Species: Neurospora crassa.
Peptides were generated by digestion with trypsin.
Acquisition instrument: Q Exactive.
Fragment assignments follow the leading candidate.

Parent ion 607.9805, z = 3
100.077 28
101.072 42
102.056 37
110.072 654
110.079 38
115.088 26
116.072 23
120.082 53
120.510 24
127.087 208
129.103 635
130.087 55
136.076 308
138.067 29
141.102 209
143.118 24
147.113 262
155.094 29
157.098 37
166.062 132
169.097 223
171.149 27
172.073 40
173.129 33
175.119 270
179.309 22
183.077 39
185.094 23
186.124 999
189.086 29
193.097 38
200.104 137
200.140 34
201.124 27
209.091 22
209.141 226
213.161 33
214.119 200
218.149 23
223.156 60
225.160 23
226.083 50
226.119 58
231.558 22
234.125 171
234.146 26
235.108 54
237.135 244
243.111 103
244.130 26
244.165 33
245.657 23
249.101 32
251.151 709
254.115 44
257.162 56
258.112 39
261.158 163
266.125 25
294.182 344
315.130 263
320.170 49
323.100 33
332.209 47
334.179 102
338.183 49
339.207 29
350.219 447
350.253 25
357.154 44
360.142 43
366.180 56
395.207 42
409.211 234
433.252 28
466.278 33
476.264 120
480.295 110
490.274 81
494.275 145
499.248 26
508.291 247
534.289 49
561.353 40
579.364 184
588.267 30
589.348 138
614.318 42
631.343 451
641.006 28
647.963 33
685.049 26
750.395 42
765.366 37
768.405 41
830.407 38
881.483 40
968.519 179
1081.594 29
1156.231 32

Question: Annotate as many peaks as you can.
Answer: y1 147.113, y2 261.158, y5 534.289, y6 631.343, y7 768.405, y8 881.483, y9 968.519, y10 1081.594, b2 214.119, y1-H2O 129.103, y1-NH3 130.087, y2-NH3 244.130, y6-NH3 614.318, y7-H2O 750.395, b3-NH3 254.115, a2 186.124, internal SLH-H2O 320.170, internal SLH 338.183, internal NNQ 357.154, imm(Q) 101.072, imm(H) 110.072

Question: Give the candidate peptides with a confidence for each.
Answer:
#1 NVGNNQNISLHPSSVNK 99%

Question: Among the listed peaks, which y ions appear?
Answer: y1, y2, y5, y6, y7, y8, y9 and y10.